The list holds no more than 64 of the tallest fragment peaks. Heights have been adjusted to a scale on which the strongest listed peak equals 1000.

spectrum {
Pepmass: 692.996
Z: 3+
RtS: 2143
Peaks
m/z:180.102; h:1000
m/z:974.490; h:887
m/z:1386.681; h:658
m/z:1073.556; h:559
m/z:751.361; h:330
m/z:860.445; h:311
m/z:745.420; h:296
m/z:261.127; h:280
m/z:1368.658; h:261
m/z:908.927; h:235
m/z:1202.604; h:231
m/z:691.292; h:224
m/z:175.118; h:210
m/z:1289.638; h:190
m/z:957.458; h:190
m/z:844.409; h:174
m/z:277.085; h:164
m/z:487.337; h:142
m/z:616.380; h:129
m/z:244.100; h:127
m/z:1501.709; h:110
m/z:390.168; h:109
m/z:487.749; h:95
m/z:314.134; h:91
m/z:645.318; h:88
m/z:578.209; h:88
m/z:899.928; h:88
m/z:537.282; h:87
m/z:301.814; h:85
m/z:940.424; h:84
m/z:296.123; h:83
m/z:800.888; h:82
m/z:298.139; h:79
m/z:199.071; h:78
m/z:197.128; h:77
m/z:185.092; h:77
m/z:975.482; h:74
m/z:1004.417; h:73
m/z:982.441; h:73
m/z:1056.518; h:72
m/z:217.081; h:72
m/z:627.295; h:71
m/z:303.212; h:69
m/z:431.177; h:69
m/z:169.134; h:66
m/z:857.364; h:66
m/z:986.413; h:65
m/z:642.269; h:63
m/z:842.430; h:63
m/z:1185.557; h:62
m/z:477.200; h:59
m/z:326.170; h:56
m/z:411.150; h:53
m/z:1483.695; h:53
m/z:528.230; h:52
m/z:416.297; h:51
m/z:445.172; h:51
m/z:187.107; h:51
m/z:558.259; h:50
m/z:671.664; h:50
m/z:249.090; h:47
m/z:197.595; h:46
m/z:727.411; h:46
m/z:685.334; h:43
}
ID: IM(ox)ESVDPSEVNDEEALKR
Assignment confidence: 0.99
Elemental formula: C85H141N23O35S
Explained intensity: 82%
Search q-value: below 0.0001
From protein: Methyltransferase domain-containing protein (SMACR_06587, A0A8S9A1K3)
Position in protein: 233-250
Organism: Sordaria macrospora
Observed mass: 2075.966 Da
Peak identities: 175.118: y1, 303.212: y2, 416.297: y3, 487.337: y4, 616.380: y5, 745.420: y6, 860.445: y7, 974.490: y8, 487.749: y8²⁺, 1073.556: y9, 537.282: y9²⁺, 1202.604: y10, 1289.638: y11, 645.318: y11²⁺, 1386.681: y12, 1501.709: y13, 751.361: y13²⁺, 800.888: y14²⁺, 844.409: y15²⁺, 908.927: y16²⁺, 982.441: y17²⁺, 261.127: b2, 390.168: b3, 477.200: b4, 691.292: b6, 1004.417: b9, 727.411: y6-H2O, 842.430: y7-H2O, 957.458: y8-NH3, 1056.518: y9-NH3, 1185.557: y10-NH3, 1368.658: y12-H2O, 685.334: y12-NH3²⁺, 1483.695: y13-H2O, 899.928: y16-H2O²⁺, 197.128: b2-CH4SO, 326.170: b3-CH4SO, 558.259: b5-H2O, 627.295: b6-CH4SO, 857.364: b8-H2O, 940.424: b9-CH4SO, 986.413: b9-H2O, 671.664: p-CH4SO³⁺, 185.092: PS internal, 187.107: SV internal, 199.071: ES-H2O internal, 217.081: ES internal, 249.090: M(ox)E-CO internal, 277.085: M(ox)E internal, 296.123: PSE-H2O internal, 314.134: PSE internal, 431.177: ESVD internal, 642.269: PSEVND internal

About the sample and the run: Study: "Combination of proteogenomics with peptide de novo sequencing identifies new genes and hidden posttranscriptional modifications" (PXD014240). Species of origin: Sordaria macrospora. The sample: strain: R19027 (wild type); genotype: wild type; genome: PRJNA391581; material: mycelium; time: 7 days; medium: BMM liquid medium; method: trypsin digestion, pH 8. The protease here was trypsin.